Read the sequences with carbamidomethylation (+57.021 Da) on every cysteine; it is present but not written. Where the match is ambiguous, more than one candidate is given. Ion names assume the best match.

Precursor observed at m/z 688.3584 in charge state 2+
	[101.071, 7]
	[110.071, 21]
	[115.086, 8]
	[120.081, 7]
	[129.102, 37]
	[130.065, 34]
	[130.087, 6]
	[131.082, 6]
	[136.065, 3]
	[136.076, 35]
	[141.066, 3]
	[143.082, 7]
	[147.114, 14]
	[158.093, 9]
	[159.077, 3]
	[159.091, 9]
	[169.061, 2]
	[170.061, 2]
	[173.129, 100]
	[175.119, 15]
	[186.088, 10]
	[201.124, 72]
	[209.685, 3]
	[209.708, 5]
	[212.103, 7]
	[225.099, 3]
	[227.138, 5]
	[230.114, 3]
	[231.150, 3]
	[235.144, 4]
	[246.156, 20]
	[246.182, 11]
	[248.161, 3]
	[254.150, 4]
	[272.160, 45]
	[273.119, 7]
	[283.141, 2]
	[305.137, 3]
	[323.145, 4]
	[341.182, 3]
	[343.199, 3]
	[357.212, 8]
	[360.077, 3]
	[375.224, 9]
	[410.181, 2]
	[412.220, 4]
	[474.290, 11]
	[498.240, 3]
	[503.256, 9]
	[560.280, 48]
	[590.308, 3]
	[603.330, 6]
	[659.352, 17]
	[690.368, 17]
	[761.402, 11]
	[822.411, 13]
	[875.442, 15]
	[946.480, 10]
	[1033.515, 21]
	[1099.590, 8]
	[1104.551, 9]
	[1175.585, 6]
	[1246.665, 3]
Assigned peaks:
m/z 147.114: y1
m/z 246.182: y2
m/z 375.224: y3
m/z 474.290: y4
m/z 603.330: y5
m/z 690.368: y6
m/z 761.402: y7
m/z 875.442: y8
m/z 946.480: y9
m/z 1033.515: y10
m/z 1104.551: y11
m/z 1175.585: y12
m/z 201.124: b2
m/z 272.160: b3
m/z 343.199: b4
m/z 129.102: y1-H2O
m/z 130.087: y1-NH3
m/z 357.212: y3-H2O
m/z 254.150: b3-H2O
m/z 412.220: b5-H2O
m/z 173.129: a2
m/z 115.086: int. AA-CO
m/z 131.082: int. AS-CO
m/z 141.066: int. AS-H2O
m/z 143.082: int. AA
m/z 158.093: int. AN-CO
m/z 159.077: int. AS
m/z 186.088: int. AN
m/z 212.103: int. AAS-H2O
m/z 230.114: int. AAS
m/z 273.119: int. SAN
Assignment: SLAASANASEVEVK
P(correct): 99%
Elemental formula: C57H98N16O23
Theoretical neutral mass: 1374.6991 Da
Mass error: +2.3 ppm
Intensity explained: 61%
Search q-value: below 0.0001
Precursor neutral mass: 1374.702 Da

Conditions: The sample comes from Toxoplasma gondii RH. The sample: strain: RH; material: tachyzoites (purified from human foreskin fibroblasts); treatment: biotin 160 µM; time: 18 h; medium: D10 medium on human foreskin fibroblasts; extract: streptavidin pull-down of biotinylated proteins, on-bead trypsin digest. Protease for the digest: trypsin. Analysis was carried out on Q Exactive.